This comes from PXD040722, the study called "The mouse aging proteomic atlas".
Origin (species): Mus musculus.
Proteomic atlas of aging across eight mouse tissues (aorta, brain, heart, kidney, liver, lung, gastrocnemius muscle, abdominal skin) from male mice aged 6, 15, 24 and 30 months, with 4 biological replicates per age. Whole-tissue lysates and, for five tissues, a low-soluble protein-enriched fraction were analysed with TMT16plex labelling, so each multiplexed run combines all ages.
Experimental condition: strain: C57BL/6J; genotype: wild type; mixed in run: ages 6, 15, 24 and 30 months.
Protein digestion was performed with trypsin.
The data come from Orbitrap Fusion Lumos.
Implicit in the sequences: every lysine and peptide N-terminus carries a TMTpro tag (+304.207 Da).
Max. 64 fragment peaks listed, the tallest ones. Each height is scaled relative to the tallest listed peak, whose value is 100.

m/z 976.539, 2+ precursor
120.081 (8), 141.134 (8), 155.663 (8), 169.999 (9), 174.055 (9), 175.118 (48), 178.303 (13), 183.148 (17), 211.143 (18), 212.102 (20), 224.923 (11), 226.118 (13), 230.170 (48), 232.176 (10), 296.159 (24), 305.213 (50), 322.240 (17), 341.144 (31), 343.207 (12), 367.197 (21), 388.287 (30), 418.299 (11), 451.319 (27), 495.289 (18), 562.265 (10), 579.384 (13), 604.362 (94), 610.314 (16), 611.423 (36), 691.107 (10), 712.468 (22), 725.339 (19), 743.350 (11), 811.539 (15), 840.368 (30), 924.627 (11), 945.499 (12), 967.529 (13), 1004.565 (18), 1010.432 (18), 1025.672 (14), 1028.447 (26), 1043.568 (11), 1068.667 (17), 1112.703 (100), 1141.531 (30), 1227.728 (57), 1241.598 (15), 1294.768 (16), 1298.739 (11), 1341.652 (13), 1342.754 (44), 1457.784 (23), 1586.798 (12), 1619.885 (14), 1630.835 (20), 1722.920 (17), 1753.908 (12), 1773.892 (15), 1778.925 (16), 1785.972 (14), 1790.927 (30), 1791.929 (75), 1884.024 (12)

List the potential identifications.
W[+3.9949]DDDSTIVTPIILR
Chance of being right: 0.90

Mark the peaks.
175.118 y(1), 611.423 y(5), 712.468 y(6), 811.539 y(7), 924.627 y(8), 1025.672 y(9), 1112.703 y(10), 1227.728 y(11), 1342.754 y(12), 1457.784 y(13), 495.289 b(1), 610.314 b(2), 725.339 b(3), 840.368 b(4), 1028.447 b(6), 1141.531 b(7), 1341.652 b(9), 1010.432 b(6)-H2O, 967.529 precursor-H2O++, 305.213 cleaved tag